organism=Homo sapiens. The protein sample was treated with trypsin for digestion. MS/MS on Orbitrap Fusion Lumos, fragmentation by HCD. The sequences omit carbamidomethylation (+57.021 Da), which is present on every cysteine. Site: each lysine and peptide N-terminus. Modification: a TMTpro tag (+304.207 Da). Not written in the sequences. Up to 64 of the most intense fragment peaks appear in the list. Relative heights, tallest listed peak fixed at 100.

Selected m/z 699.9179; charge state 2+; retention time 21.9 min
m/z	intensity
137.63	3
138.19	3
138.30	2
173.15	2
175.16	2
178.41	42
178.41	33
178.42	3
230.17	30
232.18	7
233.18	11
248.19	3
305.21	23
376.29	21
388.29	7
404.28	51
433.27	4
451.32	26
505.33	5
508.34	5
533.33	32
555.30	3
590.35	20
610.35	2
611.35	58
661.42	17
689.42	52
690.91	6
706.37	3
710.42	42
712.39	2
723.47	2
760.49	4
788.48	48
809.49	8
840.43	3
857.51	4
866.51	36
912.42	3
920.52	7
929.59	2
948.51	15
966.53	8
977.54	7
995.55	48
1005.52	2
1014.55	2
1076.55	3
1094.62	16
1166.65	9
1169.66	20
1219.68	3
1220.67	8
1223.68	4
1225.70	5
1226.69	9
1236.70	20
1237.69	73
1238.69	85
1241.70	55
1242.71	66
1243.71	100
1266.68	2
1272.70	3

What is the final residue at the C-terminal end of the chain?
That is lysine (K).

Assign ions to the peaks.
451.32 -> y1 +K | 611.35 -> y2 +C | 710.42 -> y3 +V | 809.49 -> y4 +V | 866.51 -> y5 +G | 995.55 -> y6 +E | 404.28 -> b1 +V | 533.33 -> b2 +E | 590.35 -> b3 +G | 689.42 -> b4 +V | 788.48 -> b5 +V | 948.51 -> b6 +C | 977.54 -> y6-H2O | 376.29 -> a1 | 505.33 -> a2 | 661.42 -> a4 | 760.49 -> a5 | 920.52 -> a6 | 690.91 -> p-H2O 2+ | 305.21 -> intact tag

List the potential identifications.
VEGVVCK - firm, 99%

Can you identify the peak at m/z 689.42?
The signal at m/z 689.42 corresponds to b4, namely the first 4 residues (VEGV), charge 1+.

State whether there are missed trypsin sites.
No, none.